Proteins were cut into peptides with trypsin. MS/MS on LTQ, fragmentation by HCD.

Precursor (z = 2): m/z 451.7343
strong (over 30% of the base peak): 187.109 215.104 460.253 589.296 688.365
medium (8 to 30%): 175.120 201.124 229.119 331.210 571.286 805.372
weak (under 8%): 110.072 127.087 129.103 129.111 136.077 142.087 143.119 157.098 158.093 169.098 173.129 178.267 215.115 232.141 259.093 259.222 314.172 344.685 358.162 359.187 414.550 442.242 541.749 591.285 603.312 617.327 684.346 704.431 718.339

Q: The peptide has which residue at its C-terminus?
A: R (arginine).

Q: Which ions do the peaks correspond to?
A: y(1) 175.120; y(2) 232.141; y(3) 331.210; y(4) 460.253; y(5) 589.296; y(6) 688.365; y(6)^2 344.685; b(2) 215.104; b(3) 314.172; y(1)-NH3 158.093; y(2)-NH3 215.115; y(4)-H2O 442.242; y(5)-H2O 571.286; a(2) 187.109; internal-VG-CO 129.103; internal-VG 157.098; internal-VE-CO 201.124; internal-VE 229.119; internal-EE 259.093; internal-VEE 358.162

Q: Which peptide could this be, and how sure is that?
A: DVVEEVGR
ID confidence: 0.99
Alternatives: n/a